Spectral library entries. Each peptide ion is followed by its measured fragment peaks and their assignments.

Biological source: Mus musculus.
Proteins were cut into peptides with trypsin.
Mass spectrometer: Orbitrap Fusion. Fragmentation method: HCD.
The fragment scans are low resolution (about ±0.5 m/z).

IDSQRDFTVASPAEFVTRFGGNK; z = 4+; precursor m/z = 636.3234
{129.1, 232}(y1-H2O) {136.1, 175} {147.1, 99}(y1) {157.1, 104} {169.1, 124} {185.1, 161} {201.2, 193}(a2) {229.1, 128}(b2) {240.0, 75} {242.1, 62}
{298.1, 119}(b3-H2O) {299.2, 72} {315.4, 46} {327.3, 43} {358.3, 55} {375.2, 48}(y4) {385.2, 63} {408.9, 64} {417.4, 131} {441.6, 249}(y12^3)
{464.4, 70} {473.3, 153} {482.3, 81}(b8^2) {508.9, 124} {513.3, 97}(y9^2) {522.3, 105}(y5) {523.2, 88} {550.6, 83} {577.9, 126}(y10^2) {613.3, 121}(y11^2)
{627.9, 132} {661.9, 1000}(y12^2) {662.9, 224} {705.4, 494}(y13^2) {740.9, 566}(y14^2) {742.0, 214} {772.1, 174}(y21^3) {779.3, 150}(y7) {790.6, 243}(y15^2) {804.5, 124}
{810.4, 257}(y22^3) {811.1, 193} {832.1, 128}(y16-H2O^2) {834.2, 96} {878.5, 127}(y8) {945.4, 200}(b8-H2O) {946.5, 105} {949.4, 74} {963.5, 199}(b8) {964.4, 132}(b8 13C)
{992.4, 67} {1008.5, 48}(y9-NH3) {1020.4, 61} {1025.5, 169}(y9) {1026.5, 101}(y9 13C) {1034.5, 58}(a9) {1062.5, 67}(b9) {1107.4, 65} {1133.5, 100}(b10) {1154.5, 104}(y10)
{1155.5, 61}(y10 13C) {1225.6, 74}(y11) {1322.7, 61}(y12) {1323.6, 48}(y12 13C)
Reliability: secure

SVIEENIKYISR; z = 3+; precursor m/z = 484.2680
{120.2, 68} {129.1, 137} {159.1, 1000}(a2) {175.1, 129}(y1) {185.1, 107} {187.1, 230}(b2) {215.1, 146}(b4^2) {233.1, 60} {243.1, 139} {244.1, 75}
{262.1, 68}(y2) {275.4, 70} {310.1, 33} {355.1, 51} {357.2, 44}(y3-H2O) {372.1, 55} {373.1, 52} {375.2, 106}(y3) {447.3, 84}(y7^2) {468.4, 49}
{478.5, 79} {502.8, 89}(y8-H2O^2) {511.9, 222}(y8^2) {538.3, 220}(y4) {567.3, 165}(y9-H2O^2) {576.2, 277}(y9^2) {576.8, 156} {604.9, 70} {633.0, 831}(y10^2) {647.5, 63}
{666.3, 271}(y5) {667.4, 71}(y5 13C) {669.4, 59} {703.5, 24} {712.4, 27} {779.4, 73}(y6) {780.5, 46}(y6 13C) {781.4, 29} {783.4, 25} {851.4, 36}
{855.4, 20} {876.5, 21}(y7-NH3) {890.4, 20} {893.4, 93}(y7) {894.4, 48}(y7 13C) {984.5, 27} {985.5, 18} {1003.6, 13} {1005.5, 42}(y8-NH3) {1022.5, 151}(y8)
{1023.4, 65}(y8 13C) {1024.4, 13} {1083.6, 14} {1134.6, 19} {1151.6, 44}(y9) {1152.5, 27}(y9 13C)
Reliability: secure

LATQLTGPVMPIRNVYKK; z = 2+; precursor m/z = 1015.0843
{129.1, 252}(y1-H2O) {147.0, 107}(y1) {185.2, 217}(b2) {230.1, 257} {268.2, 95}(b3-H2O) {275.2, 227}(y2) {286.2, 108}(b3) {292.1, 127} {343.2, 130} {361.2, 146}
{363.2, 119} {396.2, 184}(b4-H2O) {400.2, 155} {414.2, 329}(b4) {432.3, 230} {438.3, 171}(y3) {471.2, 388} {499.4, 134}(a5) {527.3, 180}(b5) {545.4, 156}
{584.4, 284} {628.3, 100}(b6) {655.3, 153} {667.4, 145}(b7-H2O) {685.3, 104}(b7) {738.3, 341} {743.9, 134} {752.4, 138}(y13^2) {756.3, 98} {762.5, 106}
{813.2, 330} {851.4, 160} {871.4, 128} {872.6, 178}(y15^2) {878.6, 1000} {879.5, 392} {923.3, 341}(y16^2) {942.4, 112} {950.9, 115} {951.6, 119}
{997.6, 237} {998.7, 124} {1006.3, 337}(p-H2O^2) {1007.2, 301} {1017.6, 318}(y8) {1018.6, 217}(y8 13C) {1126.6, 129} {1148.6, 175}(y9) {1149.7, 98}(y9 13C) {1219.3, 156}
{1234.6, 135} {1287.6, 167} {1288.7, 273} {1289.7, 165} {1344.7, 360}(y11) {1345.8, 343}(y11 13C) {1357.7, 96} {1401.7, 465}(y12) {1402.7, 475}(y12 13C) {1502.8, 391}(y13)
{1503.7, 379}(y13 13C) {1504.8, 171} {1615.9, 109}(y14) {1616.9, 116}(y14 13C)
Reliability: secure